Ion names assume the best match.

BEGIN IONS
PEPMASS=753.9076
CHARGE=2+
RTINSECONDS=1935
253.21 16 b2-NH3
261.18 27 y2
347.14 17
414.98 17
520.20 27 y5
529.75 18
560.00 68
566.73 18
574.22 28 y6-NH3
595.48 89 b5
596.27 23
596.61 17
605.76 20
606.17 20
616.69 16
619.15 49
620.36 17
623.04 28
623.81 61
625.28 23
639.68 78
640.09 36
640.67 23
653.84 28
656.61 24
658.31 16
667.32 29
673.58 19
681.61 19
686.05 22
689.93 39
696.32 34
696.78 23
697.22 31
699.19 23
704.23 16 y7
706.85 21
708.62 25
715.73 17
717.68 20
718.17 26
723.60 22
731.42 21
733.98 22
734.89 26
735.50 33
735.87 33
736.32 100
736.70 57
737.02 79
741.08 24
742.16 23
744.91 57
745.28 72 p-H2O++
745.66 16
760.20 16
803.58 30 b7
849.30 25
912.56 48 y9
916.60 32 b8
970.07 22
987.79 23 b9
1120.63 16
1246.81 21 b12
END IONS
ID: LRPLDAHLAGSDNK
Probability: 99%
Mods: none | Molecular formula: C64H107N21O21 | Monoisotopic mass: 1505.7950 Da | Matched intensity: 22% | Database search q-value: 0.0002 | Residues the ladder does not order: L1-D5, A6-H7, G10-D12, N13-K14

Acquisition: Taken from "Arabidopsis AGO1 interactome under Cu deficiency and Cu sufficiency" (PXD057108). Sample from Arabidopsis thaliana. Protease: trypsin. The instrument in this experiment was Orbitrap Fusion; ions were fragmented by CID. Low-resolution MS/MS; allow 0.5 m/z on fragment masses.